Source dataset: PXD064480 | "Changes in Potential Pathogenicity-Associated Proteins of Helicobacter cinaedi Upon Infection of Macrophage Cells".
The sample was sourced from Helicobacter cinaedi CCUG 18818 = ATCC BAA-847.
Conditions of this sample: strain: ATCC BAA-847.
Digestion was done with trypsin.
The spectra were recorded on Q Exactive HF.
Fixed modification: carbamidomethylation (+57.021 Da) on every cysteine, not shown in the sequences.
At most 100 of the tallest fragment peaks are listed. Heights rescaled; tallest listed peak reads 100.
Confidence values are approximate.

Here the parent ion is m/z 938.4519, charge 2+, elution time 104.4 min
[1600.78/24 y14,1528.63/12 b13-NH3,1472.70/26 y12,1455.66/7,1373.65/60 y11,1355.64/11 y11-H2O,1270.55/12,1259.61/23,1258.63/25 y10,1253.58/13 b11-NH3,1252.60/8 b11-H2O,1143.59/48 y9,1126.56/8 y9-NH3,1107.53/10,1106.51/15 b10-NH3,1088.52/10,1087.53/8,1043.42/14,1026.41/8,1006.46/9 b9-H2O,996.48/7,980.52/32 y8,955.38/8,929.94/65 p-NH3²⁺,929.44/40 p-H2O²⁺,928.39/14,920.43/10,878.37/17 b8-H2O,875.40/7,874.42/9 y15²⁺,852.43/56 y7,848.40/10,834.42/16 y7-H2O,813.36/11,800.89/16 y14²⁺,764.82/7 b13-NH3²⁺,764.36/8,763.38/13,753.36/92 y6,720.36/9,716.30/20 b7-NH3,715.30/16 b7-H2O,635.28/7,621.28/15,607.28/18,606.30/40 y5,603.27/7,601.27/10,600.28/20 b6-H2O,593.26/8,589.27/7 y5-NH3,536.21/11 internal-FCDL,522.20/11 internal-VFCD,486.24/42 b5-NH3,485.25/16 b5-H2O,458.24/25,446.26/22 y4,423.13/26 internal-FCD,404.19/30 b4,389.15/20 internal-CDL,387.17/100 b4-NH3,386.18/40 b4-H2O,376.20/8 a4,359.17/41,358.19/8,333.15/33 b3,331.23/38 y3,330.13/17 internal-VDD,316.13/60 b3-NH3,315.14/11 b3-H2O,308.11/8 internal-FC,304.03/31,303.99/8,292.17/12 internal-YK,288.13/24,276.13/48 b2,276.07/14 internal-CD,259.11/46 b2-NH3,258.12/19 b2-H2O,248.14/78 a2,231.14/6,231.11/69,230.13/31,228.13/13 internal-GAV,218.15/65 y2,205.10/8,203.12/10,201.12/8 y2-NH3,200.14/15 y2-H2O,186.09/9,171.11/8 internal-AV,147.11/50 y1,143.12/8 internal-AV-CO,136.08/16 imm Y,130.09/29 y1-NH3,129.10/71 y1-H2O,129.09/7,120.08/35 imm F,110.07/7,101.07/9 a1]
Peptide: QFGAVDDYKVFCDLAK, probability 99%
Chemical formula: C85H126N20O26S
Error: +1.0 ppm
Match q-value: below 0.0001
Order not fixed by the main ion series: none